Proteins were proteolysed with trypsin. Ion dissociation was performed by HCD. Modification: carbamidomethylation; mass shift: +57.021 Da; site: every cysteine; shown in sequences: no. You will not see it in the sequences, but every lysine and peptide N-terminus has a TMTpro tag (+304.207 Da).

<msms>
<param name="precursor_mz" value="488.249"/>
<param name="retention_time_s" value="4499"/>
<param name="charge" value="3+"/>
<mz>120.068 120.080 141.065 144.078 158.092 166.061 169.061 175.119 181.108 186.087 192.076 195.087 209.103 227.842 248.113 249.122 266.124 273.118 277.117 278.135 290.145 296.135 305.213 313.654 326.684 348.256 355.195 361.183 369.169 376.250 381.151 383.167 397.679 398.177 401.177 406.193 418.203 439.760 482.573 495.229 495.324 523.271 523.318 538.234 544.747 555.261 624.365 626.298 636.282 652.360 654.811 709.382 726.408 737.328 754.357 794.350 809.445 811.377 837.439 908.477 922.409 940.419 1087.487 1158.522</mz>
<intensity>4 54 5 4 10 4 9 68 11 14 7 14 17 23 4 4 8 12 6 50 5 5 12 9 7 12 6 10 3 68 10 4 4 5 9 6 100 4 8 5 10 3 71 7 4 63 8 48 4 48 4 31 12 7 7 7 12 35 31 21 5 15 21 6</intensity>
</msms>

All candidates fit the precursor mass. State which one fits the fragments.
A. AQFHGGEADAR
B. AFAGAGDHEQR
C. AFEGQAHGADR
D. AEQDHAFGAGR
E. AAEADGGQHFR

Option C. b and y ions matched: 4 for A, 5 for B, 20 for C, 3 for D and 3 for E.

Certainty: 99%
Ions assigned: [(175.119, "y1 +R"), (290.145, "y2 +D"), (361.183, "y3 +A"), (418.203, "y4 +G"), (555.261, "y5 +H"), (278.135, "y5 2+"), (626.298, "y6 +A"), (313.654, "y6 2+"), (754.357, "y7 +Q"), (811.377, "y8 +G"), (406.193, "y8 2+"), (940.419, "y9 +E"), (1087.487, "y10 +F"), (376.250, "b1 +A"), (523.318, "b2 +F"), (652.360, "b3 +E"), (709.382, "b4 +G"), (837.439, "b5 +Q"), (908.477, "b6 +A"), (523.271, "b7 2+ +H"), (158.092, "y1-NH3"), (273.118, "y2-NH3"), (401.177, "y4-NH3"), (538.234, "y5-NH3"), (737.328, "y7-NH3"), (369.169, "y7-NH3 2+"), (794.350, "y8-NH3"), (397.679, "y8-NH3 2+"), (922.409, "y9-H2O"), (348.256, "a1"), (495.324, "a2"), (624.365, "a3"), (809.445, "a5"), (482.573, "precursor-NH3 3+"), (181.108, "int(AH-CO)"), (186.087, "int(GQ)"), (195.087, "int(HG)"), (209.103, "int(AH)"), (249.122, "int(FE-CO)"), (266.124, "int(AHG)"), (277.117, "int(FE)"), (381.151, "int(HGAD)"), (120.080, "imm F"), (305.213, "whole tag")]